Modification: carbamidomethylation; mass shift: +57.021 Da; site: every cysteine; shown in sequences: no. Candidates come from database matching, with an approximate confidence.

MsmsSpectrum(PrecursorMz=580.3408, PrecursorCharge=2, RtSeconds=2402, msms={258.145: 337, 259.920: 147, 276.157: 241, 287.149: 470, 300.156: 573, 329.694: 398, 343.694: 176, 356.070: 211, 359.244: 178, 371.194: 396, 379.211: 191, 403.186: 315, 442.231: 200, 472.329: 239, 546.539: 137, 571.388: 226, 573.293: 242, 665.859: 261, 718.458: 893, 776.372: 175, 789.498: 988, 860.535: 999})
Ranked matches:
1) DALAAFVIALR - strong
PTMs: none; Elemental formula: C54H90N14O14; Calculated mass: 1158.6761 Da; Error: -7.8 ppm; Intensity explained: 59%; Protein: Glycerophosphoryl diester phosphodiesterase family protein (MXAN_2592, Q1D962); Residues: 181-191; Precursor neutral mass: 1158.667 Da
Marked peaks:
300.16,b(3)
359.24,y(3)
371.19,b(4)
442.23,b(5)
472.33,y(4)
571.39,y(5)
718.46,y(6)
789.50,y(7)
860.54,y(8)

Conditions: Sample: Myxococcus xanthus DK 1622. Recorded for this sample: strain: DK1622 background; material: cells. Digestion: trypsin. The instrument was Orbitrap Exploris 480, and the fragmentation method was HCD.